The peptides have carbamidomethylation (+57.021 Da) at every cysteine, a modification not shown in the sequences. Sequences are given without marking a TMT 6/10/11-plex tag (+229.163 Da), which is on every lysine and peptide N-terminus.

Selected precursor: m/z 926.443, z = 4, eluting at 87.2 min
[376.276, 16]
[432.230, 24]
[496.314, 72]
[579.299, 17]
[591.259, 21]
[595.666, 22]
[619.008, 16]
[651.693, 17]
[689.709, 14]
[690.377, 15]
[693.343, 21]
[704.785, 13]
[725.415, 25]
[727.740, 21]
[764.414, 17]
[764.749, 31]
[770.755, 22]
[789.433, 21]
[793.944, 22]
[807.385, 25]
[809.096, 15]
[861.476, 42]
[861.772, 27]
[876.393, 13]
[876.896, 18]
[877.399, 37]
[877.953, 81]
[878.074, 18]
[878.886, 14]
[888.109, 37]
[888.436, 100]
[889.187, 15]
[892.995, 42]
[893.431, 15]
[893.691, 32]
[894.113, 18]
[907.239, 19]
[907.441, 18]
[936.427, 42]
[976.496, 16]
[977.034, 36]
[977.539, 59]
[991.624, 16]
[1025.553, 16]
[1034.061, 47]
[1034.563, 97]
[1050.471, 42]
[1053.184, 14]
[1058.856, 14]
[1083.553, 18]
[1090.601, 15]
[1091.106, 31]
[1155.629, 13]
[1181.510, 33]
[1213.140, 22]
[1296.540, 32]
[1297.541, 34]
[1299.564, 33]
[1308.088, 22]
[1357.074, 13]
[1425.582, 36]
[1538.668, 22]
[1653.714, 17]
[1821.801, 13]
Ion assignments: 376.276 (y1), 991.624 (y4), 496.314 (y4²⁺), 725.415 (y8²⁺), 793.944 (y9²⁺), 892.995 (y11²⁺), 595.666 (y11³⁺), 976.496 (y12²⁺), 432.230 (b2), 579.299 (b3), 693.343 (b4), 807.385 (b5), 936.427 (b6), 1050.471 (b7), 1181.510 (b8), 1296.540 (b9), 1425.582 (b10), 1538.668 (b11), 977.034 (y13-H3PO4²⁺), 1034.061 (y14-H3PO4²⁺), 1090.601 (y15-H3PO4²⁺), 977.539 (y13-H3PO4²⁺ iso1), 1034.563 (y14-H3PO4²⁺ iso1), 1091.106 (y15-H3PO4²⁺ iso1), 1297.541 (b9 iso1)
Interpretation: SDFNNENMDELNVS(ph)PTHTEIDKEEK (confidence 98%)
Chemical formula: C145[13C]12H248N36[15N]3O59PS
Bond coverage: 16 of 24
Protein: Uncharacterized protein (PF3D7_0825000, C0H4X7)
Species: Plasmodium falciparum

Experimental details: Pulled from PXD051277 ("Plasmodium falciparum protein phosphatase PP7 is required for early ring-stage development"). The sample was prepared from Plasmodium falciparum 3D7. For digestion, trypsin was used. Fragment spectra were generated by CID and measured on Orbitrap Eclipse.